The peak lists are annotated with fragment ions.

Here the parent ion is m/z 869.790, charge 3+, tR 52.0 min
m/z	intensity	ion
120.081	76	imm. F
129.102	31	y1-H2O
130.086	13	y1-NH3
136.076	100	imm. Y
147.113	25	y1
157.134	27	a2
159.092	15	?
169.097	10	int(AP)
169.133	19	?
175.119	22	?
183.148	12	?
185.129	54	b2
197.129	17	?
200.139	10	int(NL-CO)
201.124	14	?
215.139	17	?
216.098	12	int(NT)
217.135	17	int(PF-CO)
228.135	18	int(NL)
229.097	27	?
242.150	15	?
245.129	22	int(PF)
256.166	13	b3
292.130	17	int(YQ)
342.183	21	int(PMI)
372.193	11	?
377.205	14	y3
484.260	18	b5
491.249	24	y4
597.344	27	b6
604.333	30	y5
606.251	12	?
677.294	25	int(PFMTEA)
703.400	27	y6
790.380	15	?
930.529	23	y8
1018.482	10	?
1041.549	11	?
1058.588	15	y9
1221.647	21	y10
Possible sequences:
1. LAAPMIPFMTEAIYQNLVLNTEK | almost certain, 99%
Mods: none | Elemental formula: C119H191N27O34S2 | Calculated monoisotopic mass: 2606.3488 Da | Intensity explained: 76% | Bond coverage: 12 of 22 | Precursor neutral mass: 2606.348 Da | Order not fixed by the main ion series: L1-A2, P4-M5, P7-I13, N16-L17, T21-E22

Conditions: The digesting enzyme was trypsin. Instrument: Q Exactive HF, HCD.